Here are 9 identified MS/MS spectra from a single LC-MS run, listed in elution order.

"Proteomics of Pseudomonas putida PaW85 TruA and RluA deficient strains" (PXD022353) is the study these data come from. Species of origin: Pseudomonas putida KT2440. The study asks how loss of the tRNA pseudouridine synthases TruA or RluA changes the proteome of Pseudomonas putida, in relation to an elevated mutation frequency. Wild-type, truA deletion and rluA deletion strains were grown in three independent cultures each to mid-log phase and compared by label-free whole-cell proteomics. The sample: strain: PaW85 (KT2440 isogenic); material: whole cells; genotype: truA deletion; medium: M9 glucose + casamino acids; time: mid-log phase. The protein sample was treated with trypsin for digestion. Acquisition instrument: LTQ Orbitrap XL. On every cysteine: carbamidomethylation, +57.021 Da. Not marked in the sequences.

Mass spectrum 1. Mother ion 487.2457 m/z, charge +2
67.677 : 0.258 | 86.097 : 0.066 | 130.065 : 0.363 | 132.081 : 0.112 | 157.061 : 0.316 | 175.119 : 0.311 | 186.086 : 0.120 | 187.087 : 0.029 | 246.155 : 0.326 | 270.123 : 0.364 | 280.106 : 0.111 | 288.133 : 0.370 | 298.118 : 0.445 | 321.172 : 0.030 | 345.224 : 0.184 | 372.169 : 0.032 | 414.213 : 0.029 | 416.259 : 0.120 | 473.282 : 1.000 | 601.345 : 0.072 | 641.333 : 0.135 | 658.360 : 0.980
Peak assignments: y1+ at 175.119, int(GQ) at 186.086, y2+ at 246.155, a2+ at 288.133, b2-H2O+ at 298.118, y7-NH3++ at 321.172, y3+ at 345.224, int(WGQ) at 372.169, y8-NH3++ at 414.213, y4+ at 416.259, y5+ at 473.282, y6+ at 601.345, y7-NH3+ at 641.333, y7+ at 658.360
Proposed sequence: EWGQGAVAR - 0.99
Mods: none
Monoisotopic mass: 972.4777 Da
Share of listed intensity explained: 72%
Cleavages seen: 7 of 8
Protein match: Histidine-specific outer membrane porin D (opdC, Q88PP9)

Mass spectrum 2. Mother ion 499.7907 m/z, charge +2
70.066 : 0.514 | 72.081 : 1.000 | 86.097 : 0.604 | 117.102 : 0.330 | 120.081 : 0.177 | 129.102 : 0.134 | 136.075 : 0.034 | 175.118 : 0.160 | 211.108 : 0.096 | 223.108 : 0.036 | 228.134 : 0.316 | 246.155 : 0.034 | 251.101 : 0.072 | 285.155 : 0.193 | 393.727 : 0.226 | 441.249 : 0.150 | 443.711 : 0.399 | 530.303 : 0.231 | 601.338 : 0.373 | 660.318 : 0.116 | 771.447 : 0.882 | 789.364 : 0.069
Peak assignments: imm. V at 72.081, imm. L/I at 86.097, y1+ at 175.118, b2-NH3+ at 211.108, b2+ at 228.134, y2+ at 246.155, b3+ at 285.155, y5+ at 530.303, y6+ at 601.338, y8+ at 771.447
Proposed sequence: VQGLAGLNAR - 0.99
Mods: none
Monoisotopic mass: 997.5669 Da
Share of listed intensity explained: 63%
Cleavages seen: 6 of 9
Protein match: GGDEF domain protein (PP_0165, Q88RG5)

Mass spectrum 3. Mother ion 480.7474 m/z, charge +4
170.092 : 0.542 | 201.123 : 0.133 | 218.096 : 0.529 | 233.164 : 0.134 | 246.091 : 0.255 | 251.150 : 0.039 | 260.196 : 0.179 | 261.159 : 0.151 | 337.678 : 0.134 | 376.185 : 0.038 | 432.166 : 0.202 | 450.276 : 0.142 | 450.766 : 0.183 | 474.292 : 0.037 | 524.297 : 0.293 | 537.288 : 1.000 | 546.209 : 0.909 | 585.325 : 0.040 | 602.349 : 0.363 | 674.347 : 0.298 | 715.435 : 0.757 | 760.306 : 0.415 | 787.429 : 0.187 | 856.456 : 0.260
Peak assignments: int(IF-CO) at 233.164, int(LH) at 251.150, int(IF) at 261.159, y5++ at 337.678, int(DIF) at 376.185, b3+ at 432.166, y7++ at 450.766, y8++ at 524.297, y4+ at 537.288, b4+ at 546.209, y5+ at 674.347, b6+ at 760.306, y6+ at 787.429
Proposed sequence: RCDNVDIFILHPHQR - 0.99
Mods: only the fixed ones
Monoisotopic mass: 1918.9584 Da
Share of listed intensity explained: 55%
Cleavages seen: 8 of 14
Protein match: Threonine synthase (thrC, Q88MU7)

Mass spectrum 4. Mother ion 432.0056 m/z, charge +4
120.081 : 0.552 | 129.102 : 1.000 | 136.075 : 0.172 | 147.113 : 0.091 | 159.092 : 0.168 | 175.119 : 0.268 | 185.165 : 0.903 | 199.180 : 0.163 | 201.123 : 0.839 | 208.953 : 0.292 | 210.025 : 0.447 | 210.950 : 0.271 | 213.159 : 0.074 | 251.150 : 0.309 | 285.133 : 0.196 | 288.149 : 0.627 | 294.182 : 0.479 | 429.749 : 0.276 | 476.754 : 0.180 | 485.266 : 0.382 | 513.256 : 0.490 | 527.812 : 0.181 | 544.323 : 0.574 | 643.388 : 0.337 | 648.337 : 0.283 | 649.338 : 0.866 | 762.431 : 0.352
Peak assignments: imm. F at 120.081, y1-H2O+ at 129.102, y1+ at 147.113, b2+ at 288.149, y2+ at 294.182, b8-NH3++ at 476.754, b8++ at 485.266, b4+ at 513.256, y4+ at 544.323, y5+ at 643.388
Proposed sequence: RMPQKLSQIVIHFK - 0.99
Mods: none
Monoisotopic mass: 1723.9920 Da
Share of listed intensity explained: 44%
Cleavages seen: 7 of 13
Protein match: Glucose-6-phosphate 1-dehydrogenase (zwfA, Q88P31)

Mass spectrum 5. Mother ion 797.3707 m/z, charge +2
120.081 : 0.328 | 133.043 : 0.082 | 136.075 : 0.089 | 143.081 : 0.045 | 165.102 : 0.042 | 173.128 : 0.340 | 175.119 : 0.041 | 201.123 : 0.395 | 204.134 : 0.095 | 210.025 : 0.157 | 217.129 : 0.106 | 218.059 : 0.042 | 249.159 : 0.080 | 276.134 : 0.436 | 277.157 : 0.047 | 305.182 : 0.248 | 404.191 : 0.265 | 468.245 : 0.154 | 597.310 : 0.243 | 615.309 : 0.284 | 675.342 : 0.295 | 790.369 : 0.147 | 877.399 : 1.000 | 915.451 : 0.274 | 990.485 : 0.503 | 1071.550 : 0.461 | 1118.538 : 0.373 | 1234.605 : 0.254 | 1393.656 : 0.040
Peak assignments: imm. F at 120.081, imm. C(cam) at 133.043, imm. Y at 136.075, b2+ at 143.081, y2+ at 204.134, y3+ at 305.182, y4+ at 468.245, y5-H2O+ at 597.310, y5+ at 615.309, y8+ at 915.451, y10+ at 1071.550, y11+ at 1234.605
Proposed sequence: AAGCYGVNSVFYTGK - 0.99
Mods: only the fixed ones
Monoisotopic mass: 1592.7293 Da
Share of listed intensity explained: 37%
Cleavages seen: 8 of 14
Protein match: RNA methyltransferase, TrmH family (PP_4585, Q88E81)

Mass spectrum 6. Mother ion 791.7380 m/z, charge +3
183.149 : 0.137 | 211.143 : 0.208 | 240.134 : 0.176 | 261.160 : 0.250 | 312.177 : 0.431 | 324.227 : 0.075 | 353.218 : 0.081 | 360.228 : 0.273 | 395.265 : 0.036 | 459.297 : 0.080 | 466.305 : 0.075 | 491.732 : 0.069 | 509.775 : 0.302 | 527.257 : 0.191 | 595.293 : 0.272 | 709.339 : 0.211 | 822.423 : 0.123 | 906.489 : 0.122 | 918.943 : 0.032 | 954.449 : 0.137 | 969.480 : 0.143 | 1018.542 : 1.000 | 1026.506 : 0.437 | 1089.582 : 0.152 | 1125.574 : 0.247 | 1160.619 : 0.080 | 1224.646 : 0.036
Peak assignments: int(PL-CO) at 183.149, int(PL) at 211.143, b3+ at 240.134, y2+ at 312.177, int(PLL) at 324.227, b4+ at 353.218, int(APLL) at 395.265, b5+ at 466.305, y9++ at 509.775, y5+ at 595.293, y6+ at 709.339, y7+ at 822.423, y18++ at 918.943, y19++ at 954.449, y9+ at 1018.542, y10+ at 1089.582, y11+ at 1160.619
Proposed sequence: AAPLLACAASESAAAPVLNPADHR - 0.90
Mods: only the fixed ones
Monoisotopic mass: 2372.1907 Da
Share of listed intensity explained: 66%
Cleavages seen: 11 of 23
Protein match: Bifunctional protein PutA (putA, Q88D80)

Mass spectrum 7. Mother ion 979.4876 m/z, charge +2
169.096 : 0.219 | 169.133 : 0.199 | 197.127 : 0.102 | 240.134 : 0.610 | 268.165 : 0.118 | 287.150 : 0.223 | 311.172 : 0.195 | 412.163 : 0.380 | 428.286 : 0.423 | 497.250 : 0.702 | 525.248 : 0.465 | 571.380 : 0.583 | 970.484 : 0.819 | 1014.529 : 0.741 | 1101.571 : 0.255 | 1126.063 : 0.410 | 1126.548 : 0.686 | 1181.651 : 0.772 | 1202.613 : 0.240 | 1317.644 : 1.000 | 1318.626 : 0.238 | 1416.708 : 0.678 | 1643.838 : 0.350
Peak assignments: a2+ at 287.150, b4-NH3+ at 412.163, b5-NH3+ at 525.248, y5+ at 571.380, parent-H2O++ at 970.484, y9+ at 1014.529, y10+ at 1101.571, y11+ at 1202.613, y12+ at 1317.644, y13+ at 1416.708, y16+ at 1643.838
Proposed sequence: QWGGIVDTSPDACPIITK - 0.90
Mods: only the fixed ones
Monoisotopic mass: 1956.9615 Da
Share of listed intensity explained: 55%
Cleavages seen: 7 of 17
Protein match: Sarcosine oxidase subunit beta (soxB, Q88R11)

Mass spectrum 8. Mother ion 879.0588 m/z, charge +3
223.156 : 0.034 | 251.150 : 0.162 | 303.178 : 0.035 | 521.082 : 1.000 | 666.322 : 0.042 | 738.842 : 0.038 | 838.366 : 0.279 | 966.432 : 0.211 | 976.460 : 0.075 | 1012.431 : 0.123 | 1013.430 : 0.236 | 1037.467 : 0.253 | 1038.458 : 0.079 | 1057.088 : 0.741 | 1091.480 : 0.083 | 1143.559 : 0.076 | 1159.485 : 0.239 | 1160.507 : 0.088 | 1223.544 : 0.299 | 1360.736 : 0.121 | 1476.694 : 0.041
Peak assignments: y2+ at 303.178, y5+ at 666.322, y13++ at 738.842, y7+ at 838.366, y8+ at 966.432, b8+ at 1012.431, y9+ at 1037.467, b9+ at 1159.485, y10+ at 1223.544, y13+ at 1476.694
Proposed sequence: YHDAYFSQFPGVWAQGDYAEQR - 0.90
Mods: none
Monoisotopic mass: 2634.1564 Da
Share of listed intensity explained: 37%
Cleavages seen: 8 of 21
Protein match: Acetoacetyl-coenzyme A synthetase (aacs, Q88IC8)

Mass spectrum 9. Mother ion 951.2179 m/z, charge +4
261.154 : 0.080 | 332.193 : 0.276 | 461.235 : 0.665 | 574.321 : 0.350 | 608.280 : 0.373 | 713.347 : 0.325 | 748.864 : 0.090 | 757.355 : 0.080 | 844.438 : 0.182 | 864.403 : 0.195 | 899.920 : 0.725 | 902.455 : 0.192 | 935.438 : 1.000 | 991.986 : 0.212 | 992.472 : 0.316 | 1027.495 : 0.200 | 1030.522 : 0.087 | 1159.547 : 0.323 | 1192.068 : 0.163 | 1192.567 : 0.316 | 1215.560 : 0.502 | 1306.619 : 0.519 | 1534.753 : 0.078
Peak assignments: y2+ at 261.154, b3+ at 332.193, y4+ at 461.235, y5+ at 574.321, b11++ at 608.280, b13++ at 713.347, b14++ at 748.864, b16++ at 864.403, b17++ at 899.920, y8+ at 902.455, b18++ at 935.438, b19++ at 991.986, b20++ at 1027.495, y9+ at 1030.522, y10+ at 1159.547, b23++ at 1192.068, b23++ M+1 at 1192.567, b11+ at 1215.560, y11+ at 1306.619, y13+ at 1534.753
Proposed sequence: AFLHSHSYTGNPLACAAALATLDIFEQDNVIEANK - 0.99
Mods: only the fixed ones
Monoisotopic mass: 3800.8468 Da
Share of listed intensity explained: 92%
Cleavages seen: 18 of 34
Protein match: Adenosylmethionine-8-amino-7-oxononanoate aminotransferase (bioA, Q88D44)